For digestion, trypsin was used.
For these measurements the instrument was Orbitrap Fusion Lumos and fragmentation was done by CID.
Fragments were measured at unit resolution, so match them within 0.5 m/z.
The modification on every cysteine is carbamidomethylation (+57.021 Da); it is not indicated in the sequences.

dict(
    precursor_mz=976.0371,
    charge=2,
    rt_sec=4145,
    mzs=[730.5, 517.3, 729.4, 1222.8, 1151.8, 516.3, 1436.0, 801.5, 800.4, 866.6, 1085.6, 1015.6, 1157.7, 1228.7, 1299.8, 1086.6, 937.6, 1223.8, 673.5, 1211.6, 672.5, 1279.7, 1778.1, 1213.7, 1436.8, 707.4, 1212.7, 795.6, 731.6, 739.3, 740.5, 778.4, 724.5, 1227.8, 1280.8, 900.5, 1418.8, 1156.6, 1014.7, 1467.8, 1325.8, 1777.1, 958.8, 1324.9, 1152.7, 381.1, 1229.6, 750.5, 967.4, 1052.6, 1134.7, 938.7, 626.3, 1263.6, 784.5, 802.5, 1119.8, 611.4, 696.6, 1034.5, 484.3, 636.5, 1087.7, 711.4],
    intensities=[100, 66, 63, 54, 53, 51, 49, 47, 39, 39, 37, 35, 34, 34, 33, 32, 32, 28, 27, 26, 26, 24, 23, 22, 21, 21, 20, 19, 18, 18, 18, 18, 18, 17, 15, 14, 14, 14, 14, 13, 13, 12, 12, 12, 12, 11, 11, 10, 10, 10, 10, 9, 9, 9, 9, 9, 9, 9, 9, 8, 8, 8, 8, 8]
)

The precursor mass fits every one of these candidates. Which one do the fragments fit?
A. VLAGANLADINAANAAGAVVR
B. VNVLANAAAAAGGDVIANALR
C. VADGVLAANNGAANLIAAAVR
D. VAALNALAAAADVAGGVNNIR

Which one? D, VAALNALAAAADVAGGVNNIR. In terms of matched b and y ions, the counts are 3 for A, 2 for B, 3 for C and 18 for D.

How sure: 0.99
Explained peaks: y4 (516.3), b7-17 (636.5), y6 (672.5), a8 (696.6), b8-17 (707.4), y7-18 (711.4), b8 (724.5), y7 (729.4), b9-17 (778.4), b9 (795.6), y8 (800.4), b10 (866.6), b11 (937.6), b11 iso1 (938.7), p-18^2+ (967.4), y10 (1014.7), b12-18 (1034.5), b12 (1052.6), y11 (1085.6), y11 iso1 (1086.6), b13-17 (1134.7), b13 (1151.8), b13 iso1 (1152.7), y12 (1156.6), b14 (1222.8), b14 iso1 (1223.8), y13 (1227.8), b15 (1279.7), b15 iso1 (1280.8), b17-17 (1418.8), b17 (1436.0), b17 iso1 (1436.8), b20 (1777.1)